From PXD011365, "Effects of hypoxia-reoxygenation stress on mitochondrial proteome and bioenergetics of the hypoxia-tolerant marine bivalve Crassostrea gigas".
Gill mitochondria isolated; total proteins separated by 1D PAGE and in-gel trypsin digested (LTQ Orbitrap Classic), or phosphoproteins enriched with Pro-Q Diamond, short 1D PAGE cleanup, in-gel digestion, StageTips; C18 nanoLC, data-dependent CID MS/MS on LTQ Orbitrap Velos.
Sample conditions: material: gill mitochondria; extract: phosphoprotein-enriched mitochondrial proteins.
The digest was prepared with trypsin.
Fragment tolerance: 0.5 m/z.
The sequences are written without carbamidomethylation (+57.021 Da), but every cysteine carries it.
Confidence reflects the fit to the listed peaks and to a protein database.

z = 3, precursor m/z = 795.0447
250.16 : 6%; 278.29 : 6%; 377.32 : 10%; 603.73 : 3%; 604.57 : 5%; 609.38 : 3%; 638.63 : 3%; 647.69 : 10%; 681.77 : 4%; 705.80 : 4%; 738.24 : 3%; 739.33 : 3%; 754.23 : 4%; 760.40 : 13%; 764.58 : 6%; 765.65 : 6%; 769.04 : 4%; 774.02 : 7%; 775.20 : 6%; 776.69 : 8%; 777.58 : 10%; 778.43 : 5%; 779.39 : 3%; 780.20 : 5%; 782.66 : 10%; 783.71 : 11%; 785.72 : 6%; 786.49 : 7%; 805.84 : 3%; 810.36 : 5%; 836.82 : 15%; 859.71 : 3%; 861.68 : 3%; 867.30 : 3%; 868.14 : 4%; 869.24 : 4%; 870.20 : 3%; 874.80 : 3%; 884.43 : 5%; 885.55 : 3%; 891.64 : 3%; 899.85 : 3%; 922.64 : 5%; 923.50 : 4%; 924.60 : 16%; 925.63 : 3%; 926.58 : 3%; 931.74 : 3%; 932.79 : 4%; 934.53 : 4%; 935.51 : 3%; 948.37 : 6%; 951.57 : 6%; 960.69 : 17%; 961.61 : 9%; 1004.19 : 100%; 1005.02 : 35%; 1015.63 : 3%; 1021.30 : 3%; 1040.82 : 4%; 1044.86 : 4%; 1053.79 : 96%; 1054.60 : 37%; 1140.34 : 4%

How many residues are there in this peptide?
Number of residues: 21.

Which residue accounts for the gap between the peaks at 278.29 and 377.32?
Difference 99.03, in line with valine (V) (residue mass 99.07).

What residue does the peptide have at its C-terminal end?
R, arginine.

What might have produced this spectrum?
NYVSGEDLHPSYVSAFEALER [0.98]

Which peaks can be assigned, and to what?
278.29 (b2+), 377.32 (b3+), 764.58 (y6+), 922.64 (y8+), 960.69 (y17++), 1004.19 (y18++), 1015.63 (b9+), 1040.82 (b19++), 1053.79 (y19++)

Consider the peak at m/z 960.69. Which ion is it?
You are looking at y17++ at m/z 960.69, which corresponds to the last 17 residues (GEDLHPSYVSAFEALER), charge 2+.

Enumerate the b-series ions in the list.
b2, b3, b9 and b19.

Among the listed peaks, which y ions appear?
y6, y8, y17, y18 and y19.

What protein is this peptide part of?
Uncharacterized protein (A0A8W8LB85), residues 115 to 135 (not unique: other genes encoding it, 2).